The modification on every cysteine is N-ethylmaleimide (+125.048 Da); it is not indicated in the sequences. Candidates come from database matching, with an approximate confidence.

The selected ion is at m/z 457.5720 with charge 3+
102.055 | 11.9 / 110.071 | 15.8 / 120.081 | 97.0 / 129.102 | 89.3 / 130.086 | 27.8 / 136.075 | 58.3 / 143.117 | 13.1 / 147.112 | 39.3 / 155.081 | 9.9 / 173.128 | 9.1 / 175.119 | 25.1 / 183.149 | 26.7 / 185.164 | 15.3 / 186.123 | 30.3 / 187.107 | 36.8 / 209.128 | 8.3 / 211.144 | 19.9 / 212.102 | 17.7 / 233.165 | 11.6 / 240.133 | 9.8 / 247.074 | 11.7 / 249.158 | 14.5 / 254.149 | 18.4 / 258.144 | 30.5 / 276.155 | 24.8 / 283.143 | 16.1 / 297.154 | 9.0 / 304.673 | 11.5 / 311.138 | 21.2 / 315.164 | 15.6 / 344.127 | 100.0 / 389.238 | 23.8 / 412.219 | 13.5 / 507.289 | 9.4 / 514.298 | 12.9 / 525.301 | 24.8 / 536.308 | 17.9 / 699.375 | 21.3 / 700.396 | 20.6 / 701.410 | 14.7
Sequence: GKEPLM[Oxidation]YFIEK
Confidence: 0.99
Could also be: -
Modified residues: oxidation on M6 | Calculated mass: 1369.6952 Da | Error: -0.7 ppm | Intensity explained: 64% | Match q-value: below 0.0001 | Protein match: Myomesin 2 (Myom2, A0A8I6AC90) | Protein positions: 597-607 | Taxon: Rattus norvegicus | Observed mass: 1369.694 Da
Interpreted peaks: {"102.055": "immonium E", "120.081": "immonium F", "129.102": "y(1)-18", "130.086": "y(1)-17", "136.075": "immonium Y", "147.112": "y(1)", "183.149": "internal PL-28", "186.123": "b(2)", "211.144": "internal PL", "254.149": "b(5)-18^2", "258.144": "y(2)-18", "276.155": "y(2)", "283.143": "internal YF-28", "297.154": "b(3)-18", "311.138": "internal YF", "315.164": "b(3)", "389.238": "y(3)", "412.219": "b(4)", "507.289": "b(5)-18", "525.301": "b(5)", "536.308": "y(4)", "699.375": "y(5)"}

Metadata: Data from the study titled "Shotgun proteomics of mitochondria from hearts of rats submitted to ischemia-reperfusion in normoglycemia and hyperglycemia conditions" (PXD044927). The specimen is from Rattus norvegicus. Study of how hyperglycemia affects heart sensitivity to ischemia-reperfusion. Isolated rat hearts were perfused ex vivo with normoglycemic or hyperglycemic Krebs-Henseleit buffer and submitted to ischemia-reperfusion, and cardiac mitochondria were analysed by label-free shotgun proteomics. Experimental condition: material: cardiac mitochondria; treatment: ex vivo ischemia-reperfusion; medium: hyperglycemic Krebs-Henseleit buffer. The enzyme used for digestion was trypsin. Which instrument? Q Exactive HF.